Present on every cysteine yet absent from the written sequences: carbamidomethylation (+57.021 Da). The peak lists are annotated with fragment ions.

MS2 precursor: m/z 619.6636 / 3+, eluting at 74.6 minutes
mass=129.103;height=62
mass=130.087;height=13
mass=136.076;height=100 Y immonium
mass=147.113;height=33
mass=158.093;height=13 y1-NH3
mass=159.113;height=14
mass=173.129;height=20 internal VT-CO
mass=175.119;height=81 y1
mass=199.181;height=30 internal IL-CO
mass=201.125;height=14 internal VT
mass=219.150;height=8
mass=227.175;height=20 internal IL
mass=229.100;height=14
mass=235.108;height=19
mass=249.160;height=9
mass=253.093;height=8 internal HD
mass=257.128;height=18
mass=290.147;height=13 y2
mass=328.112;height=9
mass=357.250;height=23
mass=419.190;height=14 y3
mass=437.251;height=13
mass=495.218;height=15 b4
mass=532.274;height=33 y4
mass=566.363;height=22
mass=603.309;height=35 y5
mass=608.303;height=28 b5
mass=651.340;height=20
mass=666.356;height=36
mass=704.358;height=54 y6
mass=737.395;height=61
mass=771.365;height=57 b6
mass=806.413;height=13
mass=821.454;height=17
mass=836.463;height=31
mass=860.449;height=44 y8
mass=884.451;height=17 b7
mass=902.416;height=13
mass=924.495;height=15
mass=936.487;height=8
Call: LEHDLYILGVTAIEDR, probability 99%
PTMs: none
Formula: C83H133N21O27
Calculated monoisotopic mass: 1855.9680 Da
Share of listed intensity explained: 56%
Bond coverage: 11 of 15
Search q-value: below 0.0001
Residues whose order the peaks leave open: L1-D4, G9-V10

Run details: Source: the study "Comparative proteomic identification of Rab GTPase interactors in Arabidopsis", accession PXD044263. Sample organism: Arabidopsis thaliana. Sample conditions: strain: Col-0; material: roots; treatment: naphthyl acetic acid; dose: 5 µM; time: 3 days after treatment (17 days growth); medium: 0.3x Murashige and Skoog, 1% sucrose, liquid; extract: anti-GFP co-immunoprecipitation of crosslinked microsomes. The enzyme used for digestion was trypsin. Run on Q Exactive.